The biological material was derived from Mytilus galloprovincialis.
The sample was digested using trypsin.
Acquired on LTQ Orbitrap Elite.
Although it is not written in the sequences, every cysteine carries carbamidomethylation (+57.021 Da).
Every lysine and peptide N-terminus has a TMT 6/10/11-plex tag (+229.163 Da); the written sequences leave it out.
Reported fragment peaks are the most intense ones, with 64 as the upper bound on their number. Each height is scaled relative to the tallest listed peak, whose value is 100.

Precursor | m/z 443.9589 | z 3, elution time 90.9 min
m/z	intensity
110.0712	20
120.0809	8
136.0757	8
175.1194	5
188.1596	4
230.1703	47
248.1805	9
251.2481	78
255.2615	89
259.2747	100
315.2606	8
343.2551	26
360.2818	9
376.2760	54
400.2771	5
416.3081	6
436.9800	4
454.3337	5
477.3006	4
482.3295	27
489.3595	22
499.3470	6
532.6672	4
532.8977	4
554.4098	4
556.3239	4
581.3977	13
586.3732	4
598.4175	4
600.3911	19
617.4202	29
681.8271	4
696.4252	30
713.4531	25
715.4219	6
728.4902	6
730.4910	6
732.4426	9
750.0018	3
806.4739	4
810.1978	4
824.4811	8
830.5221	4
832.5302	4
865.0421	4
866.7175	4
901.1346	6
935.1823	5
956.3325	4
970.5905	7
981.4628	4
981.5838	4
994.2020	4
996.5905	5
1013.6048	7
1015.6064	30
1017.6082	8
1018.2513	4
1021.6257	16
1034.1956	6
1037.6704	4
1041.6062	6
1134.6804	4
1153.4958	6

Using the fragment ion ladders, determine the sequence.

Precursor neutral mass is 1328.855 Da (m/z 443.9589, charge state 3+).

From a start of water plus a proton (19.018), the y ions read from the C-terminal end:
y1 376.2760: +357.2582 = K(+229.16)
y2 489.3595: +113.0835 = L/I
y3 617.4202: +128.0607 = Q
y4 732.4426: +115.0224 = D
Taking the last y ion from MH+ leaves 597.42 = a gap (residues unknown)

The b ladder begins at 1.007 (a proton) and is read from the N-terminus:
b1 343.2551: +342.2478 = L/I with the terminal +229.16
b2 499.3470: +156.0919 = R
b3 598.4175: +99.0705 = V
b4 713.4531: +115.0356 = D
What is left from the last b ion to MH+ less water: 598.40 = a gap (residues unknown)

Match = LRVDQLK, mass (calc.) = 1328.855 Da. These steps cannot tell L from I.

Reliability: secure, 99%
Fragment annotation: y1 376.2760 | y2 489.3595 | y3 617.4202 | y4 732.4426 | b1 343.2551 | b2 499.3470 | b3 598.4175 | b4 713.4531 | y3-NH3 600.3911 | y4-NH3 715.4219 | y6-NH3 970.5905 | b2-NH3 482.3295 | b3-NH3 581.3977 | b4-NH3 696.4252 | b5-NH3 824.4811 | a1 315.2606 | intact tag 230.1703